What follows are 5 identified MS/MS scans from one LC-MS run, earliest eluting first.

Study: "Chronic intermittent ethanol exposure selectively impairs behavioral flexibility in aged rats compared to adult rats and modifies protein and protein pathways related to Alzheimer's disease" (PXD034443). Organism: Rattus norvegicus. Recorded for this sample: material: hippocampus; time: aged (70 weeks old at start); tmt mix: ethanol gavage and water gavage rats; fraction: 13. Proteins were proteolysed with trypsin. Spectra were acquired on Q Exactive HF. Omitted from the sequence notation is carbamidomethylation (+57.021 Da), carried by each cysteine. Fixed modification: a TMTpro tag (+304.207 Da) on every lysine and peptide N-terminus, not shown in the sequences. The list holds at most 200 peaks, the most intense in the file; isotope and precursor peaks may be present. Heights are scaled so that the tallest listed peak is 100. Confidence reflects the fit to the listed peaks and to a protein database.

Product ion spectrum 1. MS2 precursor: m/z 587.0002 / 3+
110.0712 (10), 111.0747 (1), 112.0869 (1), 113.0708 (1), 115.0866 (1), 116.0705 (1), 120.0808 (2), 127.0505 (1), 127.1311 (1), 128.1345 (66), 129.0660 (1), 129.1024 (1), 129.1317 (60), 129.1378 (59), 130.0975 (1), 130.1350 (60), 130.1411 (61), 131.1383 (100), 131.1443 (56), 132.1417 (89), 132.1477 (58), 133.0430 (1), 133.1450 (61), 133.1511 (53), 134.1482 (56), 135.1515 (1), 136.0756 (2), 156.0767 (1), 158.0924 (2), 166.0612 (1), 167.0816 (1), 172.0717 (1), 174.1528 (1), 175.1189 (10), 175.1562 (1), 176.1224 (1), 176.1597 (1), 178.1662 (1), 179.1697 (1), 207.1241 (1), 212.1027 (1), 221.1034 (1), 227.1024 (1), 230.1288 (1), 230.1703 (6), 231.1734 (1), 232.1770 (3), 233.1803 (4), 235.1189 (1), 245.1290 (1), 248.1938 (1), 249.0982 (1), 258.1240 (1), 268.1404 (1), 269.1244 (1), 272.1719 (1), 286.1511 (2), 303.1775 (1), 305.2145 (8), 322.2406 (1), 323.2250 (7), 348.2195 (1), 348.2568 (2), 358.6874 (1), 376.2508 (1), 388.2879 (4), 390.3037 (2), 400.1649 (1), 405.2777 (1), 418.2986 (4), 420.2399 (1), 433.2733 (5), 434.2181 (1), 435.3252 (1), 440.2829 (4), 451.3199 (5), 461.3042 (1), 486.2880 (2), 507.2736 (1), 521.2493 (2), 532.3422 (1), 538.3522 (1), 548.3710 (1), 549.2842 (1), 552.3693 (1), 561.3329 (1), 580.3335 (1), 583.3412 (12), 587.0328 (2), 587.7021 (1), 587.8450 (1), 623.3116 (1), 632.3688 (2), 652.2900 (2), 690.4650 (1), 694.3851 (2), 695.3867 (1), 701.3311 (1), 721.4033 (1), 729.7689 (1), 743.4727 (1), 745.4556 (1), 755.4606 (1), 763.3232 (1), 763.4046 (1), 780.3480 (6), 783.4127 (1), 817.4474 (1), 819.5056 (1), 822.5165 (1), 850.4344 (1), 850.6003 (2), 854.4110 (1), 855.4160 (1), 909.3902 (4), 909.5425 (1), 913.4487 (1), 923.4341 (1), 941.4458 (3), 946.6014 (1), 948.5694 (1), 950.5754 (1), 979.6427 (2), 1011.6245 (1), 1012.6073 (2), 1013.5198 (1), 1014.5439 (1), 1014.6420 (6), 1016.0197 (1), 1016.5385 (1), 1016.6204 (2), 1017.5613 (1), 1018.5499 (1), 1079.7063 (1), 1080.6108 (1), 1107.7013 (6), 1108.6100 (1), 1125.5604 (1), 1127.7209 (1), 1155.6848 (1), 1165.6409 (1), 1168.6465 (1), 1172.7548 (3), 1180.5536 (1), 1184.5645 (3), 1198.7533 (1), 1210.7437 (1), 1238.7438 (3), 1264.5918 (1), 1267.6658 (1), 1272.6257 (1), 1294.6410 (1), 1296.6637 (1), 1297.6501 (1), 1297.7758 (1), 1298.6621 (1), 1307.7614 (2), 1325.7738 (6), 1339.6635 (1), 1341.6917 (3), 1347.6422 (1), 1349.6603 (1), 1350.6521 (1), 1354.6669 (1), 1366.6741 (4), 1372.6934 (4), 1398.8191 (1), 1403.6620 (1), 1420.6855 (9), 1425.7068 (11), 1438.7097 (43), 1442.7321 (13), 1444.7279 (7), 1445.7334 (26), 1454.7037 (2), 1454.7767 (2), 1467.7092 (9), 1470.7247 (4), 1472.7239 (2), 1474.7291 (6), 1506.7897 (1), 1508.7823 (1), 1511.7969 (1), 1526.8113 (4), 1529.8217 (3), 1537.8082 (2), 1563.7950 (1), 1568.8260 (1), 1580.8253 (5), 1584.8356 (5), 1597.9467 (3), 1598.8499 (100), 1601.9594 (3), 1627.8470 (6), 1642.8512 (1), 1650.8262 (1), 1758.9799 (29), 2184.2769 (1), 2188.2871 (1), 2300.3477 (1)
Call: LKEQMSMQR (90%)
Calculated monoisotopic mass: 1757.9777 Da
Precursor error: +0.6 ppm
Matched intensity: 66%
Bonds covered: 8 of 8
Protein match: Exocyst complex component 6 (Exoc6, O54923)
Measured neutral mass: 1757.979 Da
Marked peaks:
* 112.0869 = R-NH3 immonium
* 127.1311 = reporter
* 128.1345 = reporter
* 129.1317 = reporter
* 129.1378 = reporter
* 130.1350 = reporter
* 130.1411 = reporter
* 131.1383 = reporter
* 131.1443 = reporter
* 132.1417 = reporter
* 132.1477 = reporter
* 133.1450 = reporter
* 133.1511 = reporter
* 134.1482 = reporter
* 135.1515 = reporter
* 158.0924 = y1-NH3+
* 175.1189 = y1+
* 176.1224 = y1+ isotope
* 286.1511 = y2-NH3+
* 303.1775 = y2+
* 305.2145 = whole tag
* 390.3037 = a1+
* 418.2986 = b1+
* 434.2181 = y3+
* 521.2493 = y4+
* 652.2900 = y5+
* 763.3232 = y6-NH3+
* 780.3480 = y6+
* 850.6003 = b2+
* 909.3902 = y7+
* 979.6427 = b3+
* 1079.7063 = a4+
* 1107.7013 = b4+
* 1210.7437 = a5+
* 1238.7438 = b5+
* 1297.7758 = a6+
* 1307.7614 = b6-H2O+
* 1325.7738 = b6+
* 1341.6917 = y8+
* 1758.9799 = p+

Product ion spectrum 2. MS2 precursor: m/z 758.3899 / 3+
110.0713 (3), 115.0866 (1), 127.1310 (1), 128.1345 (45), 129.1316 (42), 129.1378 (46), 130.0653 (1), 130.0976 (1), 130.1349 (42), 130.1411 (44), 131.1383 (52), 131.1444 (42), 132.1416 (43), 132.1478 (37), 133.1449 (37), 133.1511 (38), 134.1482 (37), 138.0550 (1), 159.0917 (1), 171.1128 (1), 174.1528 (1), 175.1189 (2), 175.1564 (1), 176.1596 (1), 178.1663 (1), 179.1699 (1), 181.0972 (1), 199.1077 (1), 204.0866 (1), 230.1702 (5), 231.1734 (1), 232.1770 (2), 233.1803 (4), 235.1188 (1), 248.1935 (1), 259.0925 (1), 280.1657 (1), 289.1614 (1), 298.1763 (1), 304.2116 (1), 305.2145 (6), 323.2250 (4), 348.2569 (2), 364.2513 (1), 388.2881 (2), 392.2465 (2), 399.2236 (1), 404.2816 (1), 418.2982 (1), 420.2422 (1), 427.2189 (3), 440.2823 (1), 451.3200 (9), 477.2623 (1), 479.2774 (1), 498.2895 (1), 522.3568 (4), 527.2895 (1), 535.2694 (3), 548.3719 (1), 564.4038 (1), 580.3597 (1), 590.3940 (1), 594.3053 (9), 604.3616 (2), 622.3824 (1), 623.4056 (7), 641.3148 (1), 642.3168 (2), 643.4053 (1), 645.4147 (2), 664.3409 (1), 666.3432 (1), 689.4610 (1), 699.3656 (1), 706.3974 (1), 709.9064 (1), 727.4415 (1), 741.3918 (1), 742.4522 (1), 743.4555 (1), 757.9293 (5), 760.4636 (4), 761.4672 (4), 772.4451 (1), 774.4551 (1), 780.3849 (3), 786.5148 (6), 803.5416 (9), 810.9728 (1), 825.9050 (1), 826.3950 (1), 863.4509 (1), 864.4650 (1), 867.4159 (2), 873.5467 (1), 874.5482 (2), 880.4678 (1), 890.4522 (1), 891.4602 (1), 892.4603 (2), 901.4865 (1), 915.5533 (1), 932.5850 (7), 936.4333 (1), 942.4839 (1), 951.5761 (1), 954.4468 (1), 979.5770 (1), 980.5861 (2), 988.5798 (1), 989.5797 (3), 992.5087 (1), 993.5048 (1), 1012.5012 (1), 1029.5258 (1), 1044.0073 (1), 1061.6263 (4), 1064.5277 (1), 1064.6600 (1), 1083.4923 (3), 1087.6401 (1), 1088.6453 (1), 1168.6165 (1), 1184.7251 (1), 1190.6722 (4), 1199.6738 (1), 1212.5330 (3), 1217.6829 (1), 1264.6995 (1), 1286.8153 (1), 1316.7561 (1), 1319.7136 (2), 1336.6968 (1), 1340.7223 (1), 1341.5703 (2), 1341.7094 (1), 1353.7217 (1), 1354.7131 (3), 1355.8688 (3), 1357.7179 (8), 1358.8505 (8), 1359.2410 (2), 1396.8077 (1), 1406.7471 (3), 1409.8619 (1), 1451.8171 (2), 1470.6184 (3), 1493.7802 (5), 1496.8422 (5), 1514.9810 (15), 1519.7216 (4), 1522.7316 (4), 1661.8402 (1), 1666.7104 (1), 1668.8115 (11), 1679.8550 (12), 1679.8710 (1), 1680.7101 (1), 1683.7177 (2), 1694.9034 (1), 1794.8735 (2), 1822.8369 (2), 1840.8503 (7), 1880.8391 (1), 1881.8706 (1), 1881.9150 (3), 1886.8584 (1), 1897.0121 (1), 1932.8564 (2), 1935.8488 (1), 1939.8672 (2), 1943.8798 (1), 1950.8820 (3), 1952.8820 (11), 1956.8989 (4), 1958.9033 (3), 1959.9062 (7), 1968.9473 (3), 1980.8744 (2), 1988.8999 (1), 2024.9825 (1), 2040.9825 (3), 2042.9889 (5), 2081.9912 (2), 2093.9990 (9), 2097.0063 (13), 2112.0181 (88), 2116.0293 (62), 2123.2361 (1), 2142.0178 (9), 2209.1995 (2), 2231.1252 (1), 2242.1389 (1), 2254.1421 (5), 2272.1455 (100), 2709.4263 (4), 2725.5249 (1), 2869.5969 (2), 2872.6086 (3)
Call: SSDWSSEEEEPVRK (99%)
Calculated monoisotopic mass: 2272.1469 Da
Precursor error: +0.4 ppm
Matched intensity: 52%
Bonds covered: 12 of 13
Measured neutral mass: 2272.148 Da
Marked peaks:
* 127.1310 = reporter
* 128.1345 = reporter
* 129.1316 = reporter
* 129.1378 = reporter
* 130.1349 = reporter
* 130.1411 = reporter
* 131.1383 = reporter
* 131.1444 = reporter
* 132.1416 = reporter
* 132.1478 = reporter
* 133.1449 = reporter
* 133.1511 = reporter
* 134.1482 = reporter
* 159.0917 = W immonium
* 304.2116 = y2++
* 305.2145 = whole tag
* 364.2513 = a1+
* 392.2465 = b1+
* 451.3200 = y1+
* 479.2774 = b2+
* 590.3940 = y2-NH3+
* 594.3053 = b3+
* 689.4610 = y3-NH3+
* 780.3849 = b4+
* 786.5148 = y4-NH3+
* 803.5416 = y4+
* 867.4159 = b5+
* 915.5533 = y5-NH3+
* 932.5850 = y5+
* 936.4333 = b6-H2O+
* 954.4468 = b6+
* 1061.6263 = y6+
* 1083.4923 = b7+
* 1190.6722 = y7+
* 1212.5330 = b8+
* 1319.7136 = y8+
* 1341.5703 = b9+
* 1406.7471 = y9+
* 1470.6184 = b10+
* 1493.7802 = y10+
* 1661.8402 = y11-H2O+
* 1679.8550 = y11+
* 1794.8735 = y12+
* 1822.8369 = b13+
* 1881.9150 = y13+

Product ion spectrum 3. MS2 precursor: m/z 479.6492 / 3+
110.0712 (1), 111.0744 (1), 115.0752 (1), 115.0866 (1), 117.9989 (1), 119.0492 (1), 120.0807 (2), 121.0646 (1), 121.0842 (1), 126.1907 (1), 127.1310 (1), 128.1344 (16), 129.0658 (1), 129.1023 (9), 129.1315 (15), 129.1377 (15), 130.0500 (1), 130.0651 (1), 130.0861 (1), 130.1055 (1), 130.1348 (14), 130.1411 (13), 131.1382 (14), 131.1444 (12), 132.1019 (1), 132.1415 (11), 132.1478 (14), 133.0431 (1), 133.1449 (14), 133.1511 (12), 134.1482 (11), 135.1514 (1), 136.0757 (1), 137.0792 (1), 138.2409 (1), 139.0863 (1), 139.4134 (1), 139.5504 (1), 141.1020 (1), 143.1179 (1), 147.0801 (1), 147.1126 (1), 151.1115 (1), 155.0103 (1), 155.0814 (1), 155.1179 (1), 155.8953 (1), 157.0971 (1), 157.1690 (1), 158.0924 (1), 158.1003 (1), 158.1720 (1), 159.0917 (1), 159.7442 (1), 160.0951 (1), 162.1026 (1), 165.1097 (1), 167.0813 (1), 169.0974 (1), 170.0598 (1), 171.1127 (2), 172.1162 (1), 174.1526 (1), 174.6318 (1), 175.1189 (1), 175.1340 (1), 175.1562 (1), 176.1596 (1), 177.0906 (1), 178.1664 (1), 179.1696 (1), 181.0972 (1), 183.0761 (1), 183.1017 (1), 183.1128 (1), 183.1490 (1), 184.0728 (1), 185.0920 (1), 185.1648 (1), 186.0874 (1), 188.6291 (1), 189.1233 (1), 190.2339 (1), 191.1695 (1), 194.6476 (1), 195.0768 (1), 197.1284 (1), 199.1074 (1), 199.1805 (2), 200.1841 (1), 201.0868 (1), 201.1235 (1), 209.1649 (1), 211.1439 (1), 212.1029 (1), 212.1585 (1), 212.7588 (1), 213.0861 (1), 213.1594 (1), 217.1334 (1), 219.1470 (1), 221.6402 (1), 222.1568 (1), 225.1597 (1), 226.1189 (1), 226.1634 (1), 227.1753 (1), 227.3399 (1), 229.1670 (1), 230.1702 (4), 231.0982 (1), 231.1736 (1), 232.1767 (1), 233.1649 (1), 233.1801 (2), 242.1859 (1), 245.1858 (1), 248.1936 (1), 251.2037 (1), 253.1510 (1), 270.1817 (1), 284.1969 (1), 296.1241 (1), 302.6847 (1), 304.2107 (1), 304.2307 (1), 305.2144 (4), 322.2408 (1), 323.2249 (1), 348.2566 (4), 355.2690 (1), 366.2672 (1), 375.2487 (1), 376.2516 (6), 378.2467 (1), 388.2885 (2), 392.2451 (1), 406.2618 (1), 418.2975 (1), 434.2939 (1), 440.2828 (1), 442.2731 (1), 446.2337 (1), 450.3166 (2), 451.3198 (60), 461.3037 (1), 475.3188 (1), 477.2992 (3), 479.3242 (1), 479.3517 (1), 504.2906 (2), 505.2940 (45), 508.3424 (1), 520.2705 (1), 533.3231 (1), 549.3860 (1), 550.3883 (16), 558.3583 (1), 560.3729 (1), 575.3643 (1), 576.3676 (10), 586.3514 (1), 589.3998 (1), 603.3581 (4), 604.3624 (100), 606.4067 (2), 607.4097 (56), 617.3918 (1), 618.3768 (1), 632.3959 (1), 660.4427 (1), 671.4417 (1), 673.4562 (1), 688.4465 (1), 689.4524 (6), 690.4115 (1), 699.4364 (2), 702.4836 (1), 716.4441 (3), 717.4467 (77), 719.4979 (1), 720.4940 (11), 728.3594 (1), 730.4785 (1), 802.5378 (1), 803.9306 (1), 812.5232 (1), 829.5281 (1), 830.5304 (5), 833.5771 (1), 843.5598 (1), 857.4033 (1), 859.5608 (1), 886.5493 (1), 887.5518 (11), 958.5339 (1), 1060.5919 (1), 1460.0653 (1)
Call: AEVLLGVK (99%)
Calculated monoisotopic mass: 1435.9259 Da
Precursor error: -0.1 ppm
Matched intensity: 92%
Bonds covered: 7 of 7
Protein match: Thrombospondin type-1 domain-containing protein 7A (Thsd7a, F1MA97)
Measured neutral mass: 1435.926 Da
Marked peaks:
* 127.1310 = reporter
* 128.1344 = reporter
* 129.1023 = int(GV-CO)
* 129.1315 = reporter
* 129.1377 = reporter
* 130.1348 = reporter
* 130.1411 = reporter
* 131.1382 = reporter
* 131.1444 = reporter
* 132.1415 = reporter
* 132.1478 = reporter
* 133.1449 = reporter
* 133.1511 = reporter
* 134.1482 = reporter
* 135.1514 = reporter
* 143.1179 = int(LG-CO)
* 157.0971 = int(GV)
* 158.1003 = int(GV) isotope
* 171.1127 = int(LG)
* 172.1162 = int(LG) isotope
* 185.1648 = int(VL-CO)
* 199.1805 = int(LL-CO)
* 200.1841 = int(LL-CO) isotope
* 213.1594 = int(VL)
* 227.1753 = int(LL)
* 270.1817 = int(LGV)
* 284.1969 = int(LLG)
* 304.2107 = y3++
* 305.2144 = whole tag
* 348.2566 = a1+
* 376.2516 = b1+
* 434.2939 = y1-NH3+
* 451.3198 = y1+
* 477.2992 = a2+
* 505.2940 = b2+
* 550.3883 = y2+
* 576.3676 = a3+
* 586.3514 = b3-H2O+
* 589.3998 = y3-H2O+
* 604.3624 = b3+
* 607.4097 = y3+
* 689.4524 = a4+
* 699.4364 = b4-H2O+
* 702.4836 = y4-H2O+
* 717.4467 = b4+
* 720.4940 = y4+
* 802.5378 = a5+
* 812.5232 = b5-H2O+
* 830.5304 = b5+
* 833.5771 = y5+
* 859.5608 = a6+
* 887.5518 = b6+

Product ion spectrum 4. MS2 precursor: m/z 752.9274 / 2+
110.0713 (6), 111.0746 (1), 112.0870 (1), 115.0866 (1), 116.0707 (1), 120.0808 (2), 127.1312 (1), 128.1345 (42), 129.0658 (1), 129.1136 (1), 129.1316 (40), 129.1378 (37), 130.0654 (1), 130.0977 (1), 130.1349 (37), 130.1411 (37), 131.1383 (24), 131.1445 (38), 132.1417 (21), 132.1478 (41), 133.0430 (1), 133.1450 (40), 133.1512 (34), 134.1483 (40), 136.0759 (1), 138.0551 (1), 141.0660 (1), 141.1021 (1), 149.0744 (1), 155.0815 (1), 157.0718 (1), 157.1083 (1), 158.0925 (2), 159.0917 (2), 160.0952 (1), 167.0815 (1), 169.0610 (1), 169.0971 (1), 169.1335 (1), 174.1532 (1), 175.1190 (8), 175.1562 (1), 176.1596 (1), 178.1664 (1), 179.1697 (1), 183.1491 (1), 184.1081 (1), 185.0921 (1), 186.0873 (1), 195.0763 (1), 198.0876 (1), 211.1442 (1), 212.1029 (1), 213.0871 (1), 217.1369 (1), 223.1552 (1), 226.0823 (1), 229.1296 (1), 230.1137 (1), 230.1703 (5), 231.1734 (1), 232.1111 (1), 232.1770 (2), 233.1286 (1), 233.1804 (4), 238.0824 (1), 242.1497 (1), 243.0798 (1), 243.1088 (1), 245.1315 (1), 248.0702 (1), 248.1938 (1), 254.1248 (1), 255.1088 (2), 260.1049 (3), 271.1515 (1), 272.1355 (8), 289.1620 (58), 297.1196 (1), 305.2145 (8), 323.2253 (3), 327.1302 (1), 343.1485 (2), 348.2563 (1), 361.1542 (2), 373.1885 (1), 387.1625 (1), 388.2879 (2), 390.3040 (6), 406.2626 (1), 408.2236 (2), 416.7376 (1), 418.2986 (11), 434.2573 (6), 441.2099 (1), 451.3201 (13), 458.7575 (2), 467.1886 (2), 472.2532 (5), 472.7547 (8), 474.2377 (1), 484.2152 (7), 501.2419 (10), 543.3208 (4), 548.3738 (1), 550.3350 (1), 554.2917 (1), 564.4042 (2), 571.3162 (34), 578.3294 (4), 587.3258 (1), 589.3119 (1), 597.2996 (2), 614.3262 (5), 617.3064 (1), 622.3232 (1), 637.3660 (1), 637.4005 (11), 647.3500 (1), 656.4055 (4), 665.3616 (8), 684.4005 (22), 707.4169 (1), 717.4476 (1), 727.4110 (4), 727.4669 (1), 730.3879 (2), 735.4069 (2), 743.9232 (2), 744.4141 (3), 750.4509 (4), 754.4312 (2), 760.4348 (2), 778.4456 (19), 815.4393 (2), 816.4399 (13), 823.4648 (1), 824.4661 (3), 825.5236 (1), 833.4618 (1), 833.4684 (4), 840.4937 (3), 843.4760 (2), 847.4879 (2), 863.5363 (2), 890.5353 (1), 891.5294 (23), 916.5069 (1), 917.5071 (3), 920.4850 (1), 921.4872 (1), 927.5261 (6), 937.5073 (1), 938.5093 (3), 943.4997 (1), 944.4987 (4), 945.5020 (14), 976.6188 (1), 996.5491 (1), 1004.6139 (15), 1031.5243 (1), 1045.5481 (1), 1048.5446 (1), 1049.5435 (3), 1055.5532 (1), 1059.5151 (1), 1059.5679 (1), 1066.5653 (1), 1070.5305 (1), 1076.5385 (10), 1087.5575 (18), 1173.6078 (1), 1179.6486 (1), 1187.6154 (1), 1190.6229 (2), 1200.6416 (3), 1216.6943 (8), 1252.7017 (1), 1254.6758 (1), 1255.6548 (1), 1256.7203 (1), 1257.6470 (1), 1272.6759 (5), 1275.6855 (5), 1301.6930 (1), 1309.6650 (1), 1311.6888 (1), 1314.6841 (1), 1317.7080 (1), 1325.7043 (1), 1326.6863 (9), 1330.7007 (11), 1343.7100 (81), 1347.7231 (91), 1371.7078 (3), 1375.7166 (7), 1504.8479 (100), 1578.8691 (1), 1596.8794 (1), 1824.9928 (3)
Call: ICSLILPDNR (99%)
Calculated monoisotopic mass: 1503.8404 Da
Precursor error: -0.1 ppm
Matched intensity: 61%
Bonds covered: 8 of 9
Protein match: Importin 4 (Predicted), isoform CRA_b (Ipo4, A6KH24)
Measured neutral mass: 1503.840 Da
Marked peaks:
* 112.0870 = R-NH3 immonium
* 127.1312 = reporter
* 128.1345 = reporter
* 129.1136 = R immonium
* 129.1316 = reporter
* 129.1378 = reporter
* 130.1349 = reporter
* 130.1411 = reporter
* 131.1383 = reporter
* 131.1445 = reporter
* 132.1417 = reporter
* 132.1478 = reporter
* 133.0430 = C(cam) immonium
* 133.1450 = reporter
* 133.1512 = reporter
* 134.1483 = reporter
* 157.1083 = y1-H2O+
* 158.0925 = y1-NH3+
* 175.1190 = y1+
* 271.1515 = y2-H2O+
* 272.1355 = y2-NH3+
* 289.1620 = y2+
* 305.2145 = whole tag
* 327.1302 = int(PDN)
* 361.1542 = int(CSL)
* 387.1625 = y3-NH3+
* 390.3040 = a1+
* 418.2986 = b1+
* 474.2377 = int(CSLI)
* 484.2152 = y4-NH3+
* 501.2419 = y4+
* 550.3350 = a2+
* 578.3294 = b2+
* 597.2996 = y5-NH3+
* 614.3262 = y5+
* 637.3660 = a3+
* 647.3500 = b3-H2O+
* 665.3616 = b3+
* 727.4110 = y6+
* 743.9232 = p-H2O++
* 744.4141 = p-NH3++
* 750.4509 = a4+
* 760.4348 = b4-H2O+
* 778.4456 = b4+
* 823.4648 = y7-NH3+
* 840.4937 = y7+
* 863.5363 = a5+
* 891.5294 = b5+
* 927.5261 = y8+
* 976.6188 = a6+
* 1004.6139 = b6+
* 1070.5305 = y9-NH3+
* 1087.5575 = y9+
* 1216.6943 = b8+
* 1504.8479 = p+
Apparently also in the isolation window: EHIMQMLQNADWK [z=3] - y1+ 451.3201, b2+ 571.3162, y2+ 637.4005, b3+ 684.4005, b4+ 815.4393, y5+ 937.5073, b5+ 943.4997

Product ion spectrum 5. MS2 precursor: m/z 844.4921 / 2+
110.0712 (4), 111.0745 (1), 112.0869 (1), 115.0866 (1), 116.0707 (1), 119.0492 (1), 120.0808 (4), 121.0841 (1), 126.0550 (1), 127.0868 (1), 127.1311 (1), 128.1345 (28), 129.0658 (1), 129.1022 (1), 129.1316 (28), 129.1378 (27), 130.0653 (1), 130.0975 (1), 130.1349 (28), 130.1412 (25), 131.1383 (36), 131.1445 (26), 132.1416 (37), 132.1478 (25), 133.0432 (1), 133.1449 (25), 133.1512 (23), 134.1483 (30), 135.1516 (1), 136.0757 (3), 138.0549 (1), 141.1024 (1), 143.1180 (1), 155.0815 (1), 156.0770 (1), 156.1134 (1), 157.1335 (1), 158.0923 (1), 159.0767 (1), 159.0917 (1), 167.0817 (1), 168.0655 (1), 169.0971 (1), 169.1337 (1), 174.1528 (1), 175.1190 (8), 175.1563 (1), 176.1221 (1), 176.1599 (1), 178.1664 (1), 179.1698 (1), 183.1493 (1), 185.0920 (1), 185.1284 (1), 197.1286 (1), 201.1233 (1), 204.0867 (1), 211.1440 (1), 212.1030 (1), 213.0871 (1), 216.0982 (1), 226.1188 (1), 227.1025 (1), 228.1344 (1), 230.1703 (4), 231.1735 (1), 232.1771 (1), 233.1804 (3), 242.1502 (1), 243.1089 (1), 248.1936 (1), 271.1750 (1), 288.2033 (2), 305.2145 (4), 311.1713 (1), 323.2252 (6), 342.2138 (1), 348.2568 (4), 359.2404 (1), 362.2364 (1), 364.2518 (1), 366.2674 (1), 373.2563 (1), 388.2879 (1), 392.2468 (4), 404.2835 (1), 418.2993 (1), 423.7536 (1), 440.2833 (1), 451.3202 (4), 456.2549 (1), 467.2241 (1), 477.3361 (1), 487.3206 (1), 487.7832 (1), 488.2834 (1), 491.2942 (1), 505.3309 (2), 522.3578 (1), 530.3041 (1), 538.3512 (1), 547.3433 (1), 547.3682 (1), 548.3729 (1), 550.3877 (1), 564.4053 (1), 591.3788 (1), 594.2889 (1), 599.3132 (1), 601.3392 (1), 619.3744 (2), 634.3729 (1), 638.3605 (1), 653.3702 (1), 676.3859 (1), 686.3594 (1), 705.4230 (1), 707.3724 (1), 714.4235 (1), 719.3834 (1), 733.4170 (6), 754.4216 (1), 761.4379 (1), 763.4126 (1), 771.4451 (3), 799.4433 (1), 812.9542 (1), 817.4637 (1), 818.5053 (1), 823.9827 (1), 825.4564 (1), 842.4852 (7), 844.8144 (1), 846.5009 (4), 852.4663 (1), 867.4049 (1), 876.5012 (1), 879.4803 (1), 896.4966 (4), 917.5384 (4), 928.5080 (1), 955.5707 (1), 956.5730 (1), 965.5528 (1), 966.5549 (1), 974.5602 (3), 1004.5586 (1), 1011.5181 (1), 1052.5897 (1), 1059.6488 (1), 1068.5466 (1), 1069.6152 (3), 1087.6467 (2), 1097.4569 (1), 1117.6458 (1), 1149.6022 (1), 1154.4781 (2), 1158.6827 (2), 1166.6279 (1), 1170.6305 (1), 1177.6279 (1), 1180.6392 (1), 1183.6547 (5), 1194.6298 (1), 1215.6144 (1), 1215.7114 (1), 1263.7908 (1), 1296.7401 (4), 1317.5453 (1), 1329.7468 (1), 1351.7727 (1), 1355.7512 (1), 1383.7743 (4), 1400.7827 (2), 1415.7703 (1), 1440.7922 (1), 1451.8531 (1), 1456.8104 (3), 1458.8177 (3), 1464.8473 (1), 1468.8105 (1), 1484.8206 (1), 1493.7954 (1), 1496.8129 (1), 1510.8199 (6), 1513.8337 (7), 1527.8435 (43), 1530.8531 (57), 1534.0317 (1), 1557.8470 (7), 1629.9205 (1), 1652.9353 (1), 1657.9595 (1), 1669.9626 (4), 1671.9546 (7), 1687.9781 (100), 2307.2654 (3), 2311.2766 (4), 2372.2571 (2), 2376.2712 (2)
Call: SLNNIAGLAGNALR (99%)
Calculated monoisotopic mass: 1686.9702 Da
Precursor error: -0.3 ppm
Matched intensity: 68%
Bonds covered: 13 of 13
Protein match: Voltage-gated potassium channel KCNC2 (Kcnc2, P22462)
Measured neutral mass: 1686.970 Da
Marked peaks:
* 112.0869 = R-NH3 immonium
* 127.1311 = reporter
* 128.1345 = reporter
* 129.1316 = reporter
* 129.1378 = reporter
* 130.1349 = reporter
* 130.1412 = reporter
* 131.1383 = reporter
* 131.1445 = reporter
* 132.1416 = reporter
* 132.1478 = reporter
* 133.1449 = reporter
* 133.1512 = reporter
* 134.1483 = reporter
* 135.1516 = reporter
* 158.0923 = y1-NH3+
* 175.1190 = y1+
* 176.1221 = y1+ isotope
* 271.1750 = y2-NH3+
* 288.2033 = y2+
* 305.2145 = whole tag
* 342.2138 = y3-NH3+
* 359.2404 = y3+
* 364.2518 = a1+
* 392.2468 = b1+
* 456.2549 = y4-NH3+
* 477.3361 = a2+
* 487.3206 = b2-H2O+
* 505.3309 = b2+
* 530.3041 = y5+
* 591.3788 = a3+
* 601.3392 = y6+
* 619.3744 = b3+
* 705.4230 = a4+
* 714.4235 = y7+
* 733.4170 = b4+
* 754.4216 = y8-NH3+
* 771.4451 = y8+
* 818.5053 = a5+
* 825.4564 = y9-NH3+
* 842.4852 = y9+
* 846.5009 = b5+
* 917.5384 = b6+
* 955.5707 = y10+
* 956.5730 = y10+ isotope
* 974.5602 = b7+
* 1052.5897 = y11-NH3+
* 1059.6488 = a8+
* 1069.6152 = y11+
* 1087.6467 = b8+
* 1158.6827 = b9+
* 1166.6279 = y12-NH3+
* 1183.6547 = y12+
* 1215.7114 = b10+
* 1296.7401 = y13+
* 1329.7468 = b11+
* 1400.7827 = b12+
* 1687.9781 = p+
Apparently also in the isolation window: CELCDDGYFGDPLGSNGPVR [z=3] - b2+ 594.2889, y7+ 686.3594, b3+ 707.3724, y8+ 799.4433, b4+ 867.4049, y9+ 896.4966, y10+ 1011.5181, y11+ 1068.5466, b6+ 1097.4569, b7+ 1154.4781, y12+ 1215.6144, b8+ 1317.5453